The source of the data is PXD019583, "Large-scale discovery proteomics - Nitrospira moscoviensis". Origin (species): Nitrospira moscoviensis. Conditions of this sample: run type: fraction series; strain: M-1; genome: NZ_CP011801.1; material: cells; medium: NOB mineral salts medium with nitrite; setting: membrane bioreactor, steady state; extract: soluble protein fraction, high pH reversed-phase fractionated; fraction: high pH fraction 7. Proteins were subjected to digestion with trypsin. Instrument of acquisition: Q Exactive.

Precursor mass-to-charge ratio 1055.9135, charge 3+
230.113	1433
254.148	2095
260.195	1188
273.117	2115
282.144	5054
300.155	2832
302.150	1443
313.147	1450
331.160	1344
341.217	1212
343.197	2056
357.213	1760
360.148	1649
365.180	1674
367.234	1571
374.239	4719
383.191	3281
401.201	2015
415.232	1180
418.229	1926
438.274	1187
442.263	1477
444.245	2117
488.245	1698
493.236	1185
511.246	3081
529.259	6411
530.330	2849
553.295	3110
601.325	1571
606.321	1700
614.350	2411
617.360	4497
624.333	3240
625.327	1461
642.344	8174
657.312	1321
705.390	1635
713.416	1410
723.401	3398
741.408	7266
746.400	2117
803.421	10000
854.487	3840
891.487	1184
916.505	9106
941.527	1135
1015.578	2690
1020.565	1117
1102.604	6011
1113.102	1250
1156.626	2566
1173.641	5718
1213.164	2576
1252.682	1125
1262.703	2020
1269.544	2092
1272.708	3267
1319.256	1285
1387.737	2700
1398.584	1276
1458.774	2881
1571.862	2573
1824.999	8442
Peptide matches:
- PTTTQLVISGQSKPGVLADVASVLGESGVNIK [secure, 99%]
Formula: C138H237N37O47; Theoretical neutral mass: 3164.7293 Da; Bonds covered: 23 of 31; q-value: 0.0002; Protein's organism: Nitrospira moscoviensis; Residues whose order the peaks leave open: P1-T3, G10-Q11, S12-K13, P14-V16, G28-V29, I31-K32
Fragment matches:
230.113	1433 <internal TQ>
254.148	2095 <internal PGV>
260.195	1188 <y2>
273.117	2115 <internal SGQ>
282.144	5054 <b3-H2O>
300.155	2832 <b3>
302.150	1443 <n/a>
313.147	1450 <internal TTQ-H2O>
331.160	1344 <internal TTQ>
341.217	1212 <internal QLV>
343.197	2056 <internal TQL>
357.213	1760 <y3-NH3>
360.148	1649 <internal SGQS>
365.180	1674 <n/a>
367.234	1571 <internal PGVL>
374.239	4719 <y3>
383.191	3281 <b4-H2O>
401.201	2015 <b4>
415.232	1180 <n/a>
418.229	1926 <n/a>
438.274	1187 <n/a>
442.263	1477 <internal TQLV>
444.245	2117 <internal TTQL>
488.245	1698 <n/a>
493.236	1185 <n/a>
511.246	3081 <b5-H2O>
529.259	6411 <b5>
530.330	2849 <y5>
553.295	3110 <internal PGVLAD>
601.325	1571 <n/a>
606.321	1700 <n/a>
614.350	2411 <a6>
617.360	4497 <y6>
624.333	3240 <b6-H2O>
625.327	1461 <n/a>
642.344	8174 <b6>
657.312	1321 <n/a>
705.390	1635 <n/a>
713.416	1410 <a7>
723.401	3398 <b7-H2O>
741.408	7266 <b7>
746.400	2117 <y7>
803.421	10000 <y8>
854.487	3840 <b8>
891.487	1184 <n/a>
916.505	9106 <y9>
941.527	1135 <b9>
1015.578	2690 <y10>
1020.565	1117 <y21++>
1102.604	6011 <y11>
1113.102	1250 <y23++>
1156.626	2566 <y24++>
1173.641	5718 <y12>
1213.164	2576 <y25++>
1252.682	1125 <n/a>
1262.703	2020 <y26++>
1269.544	2092 <n/a>
1272.708	3267 <y13>
1319.256	1285 <n/a>
1387.737	2700 <y14>
1398.584	1276 <n/a>
1458.774	2881 <y15>
1571.862	2573 <y16>
1824.999	8442 <y19>